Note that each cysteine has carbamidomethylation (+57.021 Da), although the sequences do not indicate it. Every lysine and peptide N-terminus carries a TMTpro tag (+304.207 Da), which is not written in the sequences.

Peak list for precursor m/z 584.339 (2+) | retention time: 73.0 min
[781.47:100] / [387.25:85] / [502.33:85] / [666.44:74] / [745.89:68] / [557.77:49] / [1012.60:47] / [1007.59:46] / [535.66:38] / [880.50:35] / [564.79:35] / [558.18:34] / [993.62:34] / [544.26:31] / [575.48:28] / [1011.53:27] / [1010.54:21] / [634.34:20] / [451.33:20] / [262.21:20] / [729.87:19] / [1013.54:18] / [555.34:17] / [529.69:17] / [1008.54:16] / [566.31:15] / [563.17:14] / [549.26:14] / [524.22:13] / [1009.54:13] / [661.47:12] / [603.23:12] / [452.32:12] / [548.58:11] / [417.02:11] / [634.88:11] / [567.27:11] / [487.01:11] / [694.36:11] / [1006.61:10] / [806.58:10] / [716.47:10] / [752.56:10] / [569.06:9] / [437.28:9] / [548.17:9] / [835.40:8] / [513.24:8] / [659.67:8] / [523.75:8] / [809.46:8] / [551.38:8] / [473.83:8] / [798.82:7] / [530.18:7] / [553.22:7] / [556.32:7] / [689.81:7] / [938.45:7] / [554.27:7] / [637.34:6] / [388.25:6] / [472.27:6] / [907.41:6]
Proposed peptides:
- FVDDVIR, probability 98%
Matched intensity: 35% | From protein: beta-N-acetylhexosaminidase (KY5_2925c, A0A291Q8Z3) | Precursor neutral mass: 1166.663 Da | Stretches of unproven order: none
Fragment ions: 387.25 (y3) | 388.25 (y3 iso1) | 452.32 (b1) | 502.33 (y4) | 551.38 (b2) | 575.48 (prec-18^2+) | 666.44 (b3) | 716.47 (y6) | 781.47 (b4) | 880.50 (b5) | 993.62 (b6)

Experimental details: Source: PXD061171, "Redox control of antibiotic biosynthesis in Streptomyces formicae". The analysed material came from Streptomyces formicae. Conditions of this sample: material: whole-cell biomass; medium: SFM agar; time: 5 days growth. Peptides were generated by digestion with trypsin. The peptide ions were fragmented by CID; the mass spectrometer was Orbitrap Eclipse. Fragment tolerance: 0.5 m/z.